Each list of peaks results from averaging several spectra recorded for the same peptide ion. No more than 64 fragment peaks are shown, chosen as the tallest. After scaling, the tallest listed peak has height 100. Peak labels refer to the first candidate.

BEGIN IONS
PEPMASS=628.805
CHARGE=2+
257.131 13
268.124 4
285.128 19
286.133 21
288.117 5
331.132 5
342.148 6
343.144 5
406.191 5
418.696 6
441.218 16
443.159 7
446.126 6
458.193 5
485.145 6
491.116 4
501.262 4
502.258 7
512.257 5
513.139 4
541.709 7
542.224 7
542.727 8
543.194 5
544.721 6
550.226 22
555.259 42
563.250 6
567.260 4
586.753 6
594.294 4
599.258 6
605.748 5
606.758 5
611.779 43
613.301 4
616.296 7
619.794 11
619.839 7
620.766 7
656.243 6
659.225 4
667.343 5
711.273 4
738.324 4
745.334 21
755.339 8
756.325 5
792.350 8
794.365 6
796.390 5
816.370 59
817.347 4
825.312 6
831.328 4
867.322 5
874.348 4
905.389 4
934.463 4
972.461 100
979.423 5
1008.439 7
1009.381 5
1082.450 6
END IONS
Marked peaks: y4 at 502.258 | y5 at 616.296 | y6 at 745.334 | y7 at 816.370 | y9 at 972.461 | y10^2+ at 555.259 | b2 at 285.128 | b3 at 342.148 | b4 at 441.218 | b5 at 512.257 | b7 at 755.339 | b10 at 1082.450 | y5-NH3 at 599.258 | b7-NH3 at 738.324 | a2 at 257.131 | prec-H2O^2+ at 619.794
Leading candidate: FHGVAENPTER
P(correct): 99%
Elemental formula: C54H81N17O18
Monoisotopic mass: 1255.5945 Da
Backbone bonds with an ion: 8 of 10
Residues whose order the peaks leave open: P8-E10

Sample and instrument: The sample comes from Zea mays. Tandem mass spectra were obtained by CID.